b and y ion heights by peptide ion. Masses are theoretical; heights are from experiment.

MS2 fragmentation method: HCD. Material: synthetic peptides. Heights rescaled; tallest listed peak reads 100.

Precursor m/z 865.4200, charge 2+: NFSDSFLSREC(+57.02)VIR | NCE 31
pk 175.119 25 "y1"
pk 262.119 7 "b2"
pk 288.203 2 "y2"
pk 460.243 2 "y7(2+)"
pk 516.785 2 "y8(2+)"
pk 547.302 10 "y4"
pk 590.319 2 "y9(2+)"
pk 633.835 100 "y10(2+)"
pk 676.345 5 "y5"
pk 691.348 3 "y11(2+)"
pk 808.398 3 "y13(2+)"
pk 1183.538 6 "b10"
pk 1442.637 5 "b12"
pk 1555.721 11 "b13"

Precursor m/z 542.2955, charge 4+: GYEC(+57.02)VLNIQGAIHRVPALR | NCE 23
pk 221.092 46 "b2"
pk 350.135 13 "b3"
pk 363.893 3 "y10(3+)"
pk 406.579 6 "y11(3+)"
pk 424.764 4 "y7(2+)"
pk 444.274 14 "y12(3+)"
pk 456.293 4 "y4"
pk 481.306 4 "y8(2+)"
pk 482.288 16 "y13(3+)"
pk 510.165 6 "b4"
pk 516.825 7 "y9(2+)"
pk 519.983 43 "y14(3+)"
pk 545.336 89 "y10(2+)"
pk 553.006 30 "y15(3+)"
pk 606.349 86 "y16(3+)"
pk 609.234 14 "b5"
pk 609.365 90 "y11(2+)"
pk 649.363 100 "y17(3+)"
pk 665.907 31 "y12(2+)"
pk 722.318 6 "b6"
pk 722.928 44 "y13(2+)"
pk 779.470 34 "y14(2+)"
pk 829.005 13 "y15(2+)"
pk 836.361 14 "b7"
pk 949.445 4 "b8"

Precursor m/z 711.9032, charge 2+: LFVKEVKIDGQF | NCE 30
pk 166.086 24 "y1"
pk 261.160 100 "b2"
pk 294.145 8 "y2"
pk 351.166 5 "y3"
pk 360.228 15 "b3"
pk 466.193 4 "y4"
pk 488.323 3 "b4"
pk 532.293 23 "y9(2+)"
pk 536.824 5 "b9(2+)"
pk 565.334 2 "b10(2+)"
pk 579.277 6 "y5"
pk 581.827 30 "y10(2+)"
pk 617.366 19 "b5"
pk 629.364 10 "b11(2+)"
pk 655.361 22 "y11(2+)"
pk 707.372 24 "y6"
pk 716.434 24 "b6"
pk 806.441 23 "y7"
pk 844.529 6 "b7"
pk 935.483 43 "y8"
pk 957.613 10 "b8"
pk 1063.578 42 "y9"
pk 1072.640 9 "b9"
pk 1129.662 3 "b10"
pk 1162.647 20 "y10"
pk 1257.720 3 "b11"

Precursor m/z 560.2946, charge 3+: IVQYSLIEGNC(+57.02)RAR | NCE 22
pk 213.160 28 "b2"
pk 341.218 11 "b3"
pk 367.180 2 "y6(2+)"
pk 431.701 4 "y7(2+)"
pk 488.243 7 "y8(2+)"
pk 504.282 1 "b4"
pk 544.785 5 "y9(2+)"
pk 588.301 18 "y10(2+)"
pk 669.833 41 "y11(2+)"
pk 733.862 100 "y12(2+)"
pk 783.396 14 "y13(2+)"

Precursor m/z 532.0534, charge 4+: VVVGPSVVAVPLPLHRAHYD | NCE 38
pk 134.045 4 "y1"
pk 199.144 23 "b2"
pk 297.108 9 "y2"
pk 298.213 3 "b3"
pk 355.234 6 "b4"
pk 399.686 9 "y6(2+)"
pk 406.884 3 "y10(3+)"
pk 434.167 4 "y3"
pk 456.228 5 "y7(2+)"
pk 504.754 100 "y8(2+)"
pk 539.319 13 "b6"
pk 561.296 9 "y9(2+)"
pk 609.823 36 "y10(2+)"
pk 638.387 16 "b7"
pk 659.357 7 "y11(2+)"
pk 661.305 6 "y5"
pk 694.875 4 "y12(2+)"
pk 737.456 6 "b8"
pk 744.410 3 "y13(2+)"
pk 798.364 16 "y6"
pk 808.493 3 "b9"
pk 911.448 7 "y7"
pk 1008.501 55 "y8"
pk 1121.585 4 "y9"
pk 1218.638 15 "y10"

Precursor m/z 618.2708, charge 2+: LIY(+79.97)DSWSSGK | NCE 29
pk 147.113 8 "y1"
pk 204.134 5 "y2"
pk 227.175 19 "b2"
pk 291.166 8 "y3"
pk 378.198 13 "y4"
pk 470.205 6 "b3"
pk 561.729 42 "y9(2+)"
pk 564.278 4 "y5"
pk 585.232 4 "b4"
pk 651.310 12 "y6"
pk 672.264 2 "b5"
pk 766.337 17 "y7"
pk 1009.366 100 "y8"
pk 1122.450 15 "y9"

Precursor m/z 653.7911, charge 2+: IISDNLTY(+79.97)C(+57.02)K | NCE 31
pk 147.113 6 "y1"
pk 227.175 23 "b2"
pk 307.143 11 "y2"
pk 314.207 3 "b3"
pk 543.277 2 "b5"
pk 550.173 19 "y3"
pk 597.249 3 "y9(2+)"
pk 651.221 32 "y4"
pk 764.305 12 "y5"
pk 878.348 17 "y6"
pk 993.375 11 "y7"
pk 1000.439 3 "b8"
pk 1080.407 100 "y8"
pk 1193.491 10 "y9"